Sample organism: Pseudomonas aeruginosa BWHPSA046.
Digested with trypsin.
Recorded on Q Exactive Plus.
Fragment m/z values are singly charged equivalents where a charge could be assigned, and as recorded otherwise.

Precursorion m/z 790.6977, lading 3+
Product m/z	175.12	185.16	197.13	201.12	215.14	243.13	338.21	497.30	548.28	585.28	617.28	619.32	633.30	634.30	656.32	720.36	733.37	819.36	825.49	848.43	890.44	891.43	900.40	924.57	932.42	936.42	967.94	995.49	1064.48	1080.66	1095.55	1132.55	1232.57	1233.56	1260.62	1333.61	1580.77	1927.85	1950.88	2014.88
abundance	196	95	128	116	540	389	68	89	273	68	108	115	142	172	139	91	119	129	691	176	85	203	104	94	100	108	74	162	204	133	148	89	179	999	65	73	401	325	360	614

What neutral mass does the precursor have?
2369.071 Da, where the mass equals 3 times (m/z − 1.00728).

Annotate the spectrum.
175.12 (y1), 548.28 (y4), 619.32 (y5), 720.36 (y6), 995.49 (y8), 1132.55 (y9), 1260.62 (y10), 900.40 (y14++), 1927.85 (y16), 2014.88 (y17), 1064.48 (y18++), 243.13 (b2), 848.43 (b8), 1950.88 (y17-CH4SO), 338.21 (b3-H2O), 215.14 (a2), 201.12 (internal LS)

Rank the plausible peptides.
{"ELLSGAYNM(ox)DQHFQTAPFER": "99%"}

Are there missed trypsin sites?
No.

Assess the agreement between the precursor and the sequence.
theoretical_mz=790.6988; error=-1.4 ppm.

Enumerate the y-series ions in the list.
y1, y4, y5, y6, y8, y9, y10, y14, y16, y17 and y18.

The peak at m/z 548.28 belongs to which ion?
You are looking at y4 at m/z 548.28, which corresponds to the last 4 residues (PFER), charge 1+.